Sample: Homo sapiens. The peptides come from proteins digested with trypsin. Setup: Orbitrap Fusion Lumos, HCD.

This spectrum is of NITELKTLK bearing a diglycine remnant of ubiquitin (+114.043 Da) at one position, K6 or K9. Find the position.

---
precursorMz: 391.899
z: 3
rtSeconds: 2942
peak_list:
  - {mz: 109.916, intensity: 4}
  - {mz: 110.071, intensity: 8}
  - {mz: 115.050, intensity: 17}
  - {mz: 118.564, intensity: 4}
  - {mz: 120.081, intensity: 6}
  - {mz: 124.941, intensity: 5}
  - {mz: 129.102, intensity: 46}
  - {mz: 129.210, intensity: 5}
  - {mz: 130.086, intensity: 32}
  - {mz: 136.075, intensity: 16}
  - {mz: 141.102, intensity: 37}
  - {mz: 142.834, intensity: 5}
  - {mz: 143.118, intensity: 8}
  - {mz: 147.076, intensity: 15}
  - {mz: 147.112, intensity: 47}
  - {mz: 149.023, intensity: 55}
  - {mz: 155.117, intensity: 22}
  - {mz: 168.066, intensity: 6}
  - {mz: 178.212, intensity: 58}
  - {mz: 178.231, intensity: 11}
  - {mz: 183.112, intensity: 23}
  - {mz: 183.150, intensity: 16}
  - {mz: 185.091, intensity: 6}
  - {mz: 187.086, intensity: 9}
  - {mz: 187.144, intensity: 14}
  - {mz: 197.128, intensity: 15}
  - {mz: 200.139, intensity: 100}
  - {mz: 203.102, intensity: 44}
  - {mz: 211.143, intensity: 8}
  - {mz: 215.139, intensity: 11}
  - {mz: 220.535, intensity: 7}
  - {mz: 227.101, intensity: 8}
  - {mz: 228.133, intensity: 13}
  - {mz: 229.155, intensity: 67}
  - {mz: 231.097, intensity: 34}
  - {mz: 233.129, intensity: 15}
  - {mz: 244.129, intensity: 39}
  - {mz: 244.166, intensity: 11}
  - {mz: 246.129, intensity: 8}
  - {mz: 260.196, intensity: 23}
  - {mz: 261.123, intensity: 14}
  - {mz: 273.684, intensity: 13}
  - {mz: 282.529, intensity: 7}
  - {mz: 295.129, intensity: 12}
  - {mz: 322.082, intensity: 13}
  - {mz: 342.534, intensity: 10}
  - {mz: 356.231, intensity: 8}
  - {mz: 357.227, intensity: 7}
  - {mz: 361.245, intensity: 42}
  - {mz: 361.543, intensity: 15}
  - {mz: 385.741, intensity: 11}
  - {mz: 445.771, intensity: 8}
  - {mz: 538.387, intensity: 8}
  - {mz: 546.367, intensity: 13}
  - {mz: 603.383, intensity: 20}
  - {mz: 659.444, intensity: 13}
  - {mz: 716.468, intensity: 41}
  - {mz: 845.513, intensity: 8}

Ion evidence (y_1 at 147.112, y_2 at 260.196 and y_3 at 361.245) fits K6, not K9. Site = K6; peptide = NITELK[GG]TLK.

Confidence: secure, 99%
Ion assignments:
a_2: 200.14
y_1: 147.11
y_1-H2O: 129.10
y_3: 361.25
y_5: 716.47
y_1-NH3: 130.09
y_2: 260.20
y_4: 603.38
b_2: 228.13
y_6: 845.51